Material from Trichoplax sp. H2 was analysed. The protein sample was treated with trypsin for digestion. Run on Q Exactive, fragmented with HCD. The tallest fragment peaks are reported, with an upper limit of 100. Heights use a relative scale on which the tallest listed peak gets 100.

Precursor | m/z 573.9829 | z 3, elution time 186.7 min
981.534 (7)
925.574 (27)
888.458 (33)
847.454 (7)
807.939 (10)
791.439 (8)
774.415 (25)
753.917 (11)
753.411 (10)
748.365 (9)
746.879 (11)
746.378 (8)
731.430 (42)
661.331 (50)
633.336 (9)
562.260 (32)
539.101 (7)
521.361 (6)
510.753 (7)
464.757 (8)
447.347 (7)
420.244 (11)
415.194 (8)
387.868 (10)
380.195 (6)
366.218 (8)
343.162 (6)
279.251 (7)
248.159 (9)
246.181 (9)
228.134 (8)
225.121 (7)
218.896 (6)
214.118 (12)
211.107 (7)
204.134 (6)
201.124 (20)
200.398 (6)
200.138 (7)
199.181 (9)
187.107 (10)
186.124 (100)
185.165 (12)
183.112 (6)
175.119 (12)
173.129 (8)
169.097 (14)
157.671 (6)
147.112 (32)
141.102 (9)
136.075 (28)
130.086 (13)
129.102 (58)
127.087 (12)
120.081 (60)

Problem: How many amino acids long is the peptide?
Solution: Residue count: 15.

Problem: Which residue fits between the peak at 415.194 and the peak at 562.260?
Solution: That is a gap of 147.066, so it matches phenylalanine (F) (residue mass 147.068).

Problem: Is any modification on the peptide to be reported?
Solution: Negative.

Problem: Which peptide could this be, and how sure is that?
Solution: REEFVLNTPTLTATK (confidence 99%)

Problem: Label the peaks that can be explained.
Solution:
120.081 imm(F)
129.102 y1-H2O
130.086 y1-NH3
147.112 y1
248.159 y2
366.218 y7++
415.194 b3
420.244 y4
464.757 y9-H2O++
562.260 b4
633.336 a5
661.331 b5
731.430 y7
774.415 b6
888.458 b7

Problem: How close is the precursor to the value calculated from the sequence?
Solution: theoretical_mz=573.9807; error=+3.8 ppm.

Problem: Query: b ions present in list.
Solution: b3, b4, b5, b6 and b7.

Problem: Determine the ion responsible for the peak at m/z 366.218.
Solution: At m/z 366.218: y7++, corresponding to the last 7 residues (PTLTATK), charge 2+.

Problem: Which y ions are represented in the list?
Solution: y1, y2, y4 and y7.